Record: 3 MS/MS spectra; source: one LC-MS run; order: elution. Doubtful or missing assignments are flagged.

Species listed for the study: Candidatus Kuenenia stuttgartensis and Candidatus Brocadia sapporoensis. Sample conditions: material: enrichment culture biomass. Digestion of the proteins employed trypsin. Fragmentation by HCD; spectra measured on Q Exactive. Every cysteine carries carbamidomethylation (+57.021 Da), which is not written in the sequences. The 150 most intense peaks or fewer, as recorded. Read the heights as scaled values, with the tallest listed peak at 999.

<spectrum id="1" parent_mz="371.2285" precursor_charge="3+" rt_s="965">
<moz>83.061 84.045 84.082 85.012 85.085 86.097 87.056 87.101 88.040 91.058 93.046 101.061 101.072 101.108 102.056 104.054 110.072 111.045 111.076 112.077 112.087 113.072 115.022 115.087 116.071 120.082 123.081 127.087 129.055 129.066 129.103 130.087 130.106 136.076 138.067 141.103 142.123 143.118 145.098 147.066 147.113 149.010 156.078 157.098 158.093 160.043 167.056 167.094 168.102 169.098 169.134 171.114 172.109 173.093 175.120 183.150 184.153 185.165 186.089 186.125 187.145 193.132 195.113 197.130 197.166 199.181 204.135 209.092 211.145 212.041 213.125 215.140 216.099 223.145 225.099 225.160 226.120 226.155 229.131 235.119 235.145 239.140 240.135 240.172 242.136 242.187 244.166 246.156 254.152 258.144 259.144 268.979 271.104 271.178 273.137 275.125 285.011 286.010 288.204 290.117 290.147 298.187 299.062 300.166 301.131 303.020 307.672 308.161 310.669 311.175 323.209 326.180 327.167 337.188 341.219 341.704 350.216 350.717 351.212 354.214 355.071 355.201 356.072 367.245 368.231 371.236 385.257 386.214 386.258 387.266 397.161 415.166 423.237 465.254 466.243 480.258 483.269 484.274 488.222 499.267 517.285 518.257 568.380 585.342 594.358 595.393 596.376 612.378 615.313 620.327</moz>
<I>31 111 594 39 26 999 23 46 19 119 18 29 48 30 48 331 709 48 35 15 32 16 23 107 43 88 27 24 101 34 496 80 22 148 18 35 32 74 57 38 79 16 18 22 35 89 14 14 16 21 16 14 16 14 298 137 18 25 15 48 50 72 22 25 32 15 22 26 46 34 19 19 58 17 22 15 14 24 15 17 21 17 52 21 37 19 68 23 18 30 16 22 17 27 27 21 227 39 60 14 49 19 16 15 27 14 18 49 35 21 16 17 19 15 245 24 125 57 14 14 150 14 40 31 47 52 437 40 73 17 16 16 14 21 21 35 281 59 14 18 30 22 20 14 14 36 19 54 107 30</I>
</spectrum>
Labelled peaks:
| m/z | ion |
|---|---|
| 175.120 | y1 |
| 288.204 | y2 |
| 385.257 | y3 |
| 193.132 | y3^2 |
| 595.393 | y5 |
| 517.285 | b4 |
| 307.672 | b5^2 |
| 158.093 | y1-NH3 |
| 271.178 | y2-NH3 |
| 367.245 | y3-H2O |
| 368.231 | y3-NH3 |
| 242.136 | b2-H2O |
| 499.267 | b4-H2O |
| 337.188 | KEP-H2O internal |
| 355.201 | KEP internal |
| 84.045 | imm(E-H2O) |
| 84.082 | imm(K-NH3) |
| 86.097 | imm(L/I) |
| 101.108 | imm(K) |
| 102.056 | imm(E) |
| 104.054 | imm(M) |
| 112.087 | imm(R-NH3) |
| 85.085 | imm(K-NH3) M+1 |
| 87.101 | imm(L/I) M+1 |
| 386.258 | y3 M+1 |
Candidate: MKKEPIPIR
Estimated probability: 55%

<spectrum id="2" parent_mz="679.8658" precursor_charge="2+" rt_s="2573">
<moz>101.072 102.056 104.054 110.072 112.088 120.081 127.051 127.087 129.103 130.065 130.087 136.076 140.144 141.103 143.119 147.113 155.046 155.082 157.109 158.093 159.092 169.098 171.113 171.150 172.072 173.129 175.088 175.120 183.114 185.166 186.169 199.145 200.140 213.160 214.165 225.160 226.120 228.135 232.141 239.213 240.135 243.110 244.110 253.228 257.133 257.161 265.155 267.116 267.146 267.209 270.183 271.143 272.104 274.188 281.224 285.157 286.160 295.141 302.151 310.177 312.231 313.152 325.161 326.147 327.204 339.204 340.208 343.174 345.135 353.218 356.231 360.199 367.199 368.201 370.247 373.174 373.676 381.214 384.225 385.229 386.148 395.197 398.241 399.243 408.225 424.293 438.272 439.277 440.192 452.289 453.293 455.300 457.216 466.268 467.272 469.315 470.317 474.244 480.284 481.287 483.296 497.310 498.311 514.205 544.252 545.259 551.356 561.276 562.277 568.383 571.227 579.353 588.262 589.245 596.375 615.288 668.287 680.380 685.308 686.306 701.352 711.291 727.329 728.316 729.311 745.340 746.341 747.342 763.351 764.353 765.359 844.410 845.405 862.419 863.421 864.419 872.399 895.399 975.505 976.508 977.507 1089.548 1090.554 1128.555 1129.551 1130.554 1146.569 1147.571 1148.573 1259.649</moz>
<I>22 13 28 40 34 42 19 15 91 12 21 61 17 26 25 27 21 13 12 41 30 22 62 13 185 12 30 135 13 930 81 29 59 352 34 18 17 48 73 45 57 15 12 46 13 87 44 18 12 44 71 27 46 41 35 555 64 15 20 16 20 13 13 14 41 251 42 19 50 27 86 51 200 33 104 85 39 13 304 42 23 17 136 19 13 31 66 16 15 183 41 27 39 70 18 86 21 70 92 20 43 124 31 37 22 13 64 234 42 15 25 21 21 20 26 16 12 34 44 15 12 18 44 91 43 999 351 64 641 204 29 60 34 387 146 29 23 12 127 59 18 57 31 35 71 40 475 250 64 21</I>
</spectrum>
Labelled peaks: -
Candidate: no reliable match

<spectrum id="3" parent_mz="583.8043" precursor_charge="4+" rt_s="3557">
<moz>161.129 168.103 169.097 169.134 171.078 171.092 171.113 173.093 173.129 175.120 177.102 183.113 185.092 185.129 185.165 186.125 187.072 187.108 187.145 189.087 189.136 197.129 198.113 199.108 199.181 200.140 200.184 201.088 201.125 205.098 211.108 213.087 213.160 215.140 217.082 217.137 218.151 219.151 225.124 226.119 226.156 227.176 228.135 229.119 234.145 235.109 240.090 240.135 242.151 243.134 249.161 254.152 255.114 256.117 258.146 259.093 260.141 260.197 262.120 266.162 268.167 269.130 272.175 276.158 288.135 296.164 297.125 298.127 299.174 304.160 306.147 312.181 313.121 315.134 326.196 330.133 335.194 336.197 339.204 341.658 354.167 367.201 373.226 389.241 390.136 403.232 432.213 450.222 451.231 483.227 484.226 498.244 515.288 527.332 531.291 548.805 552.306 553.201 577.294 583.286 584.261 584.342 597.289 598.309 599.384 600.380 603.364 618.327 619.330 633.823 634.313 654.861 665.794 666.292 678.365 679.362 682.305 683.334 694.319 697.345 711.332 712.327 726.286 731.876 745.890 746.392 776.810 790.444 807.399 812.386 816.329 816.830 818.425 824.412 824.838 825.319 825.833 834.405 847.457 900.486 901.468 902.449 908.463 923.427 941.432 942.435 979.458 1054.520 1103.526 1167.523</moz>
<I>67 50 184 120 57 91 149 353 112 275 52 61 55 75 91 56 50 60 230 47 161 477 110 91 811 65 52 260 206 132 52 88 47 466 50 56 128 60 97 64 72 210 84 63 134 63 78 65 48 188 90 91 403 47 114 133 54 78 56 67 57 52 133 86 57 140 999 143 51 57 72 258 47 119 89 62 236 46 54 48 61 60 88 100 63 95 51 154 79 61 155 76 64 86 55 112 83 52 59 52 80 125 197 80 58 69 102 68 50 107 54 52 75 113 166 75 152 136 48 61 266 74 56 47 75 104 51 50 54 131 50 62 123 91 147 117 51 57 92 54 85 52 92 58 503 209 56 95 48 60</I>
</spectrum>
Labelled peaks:
| m/z | ion |
|---|---|
| 234.145 | y2 |
| 335.194 | y3 |
| 168.103 | y3^2 |
| 450.222 | y4 |
| 597.289 | y5 |
| 711.332 | y6 |
| 824.412 | y7 |
| 731.876 | y12^2 |
| 697.345 | y18^3 |
| 243.134 | b2 |
| 432.213 | y4-H2O |
| 694.319 | y6-NH3 |
| 807.399 | y7-NH3 |
| 901.468 | y15-NH3^2 |
| 225.124 | b2-H2O |
| 296.164 | b3-H2O |
| 367.201 | b4-H2O |
| 745.890 | b13-H2O^2 |
| 746.392 | b13-NH3^2 |
| 215.140 | a2 |
| 336.197 | y3 M+1 |
Candidate: ELAAEEVKHKEMLLNFDTSK
Estimated probability: 90%
PTMs: none | Calculated mass: 2331.1780 Da | Bond coverage: 8 of 19
Looks chimeric with: LIEEMYLEK (2+, m/z 584.30): b2 227.176, y2 276.158, y3 389.241, y4 552.306, y6 812.386, y7 941.432, y8 1054.520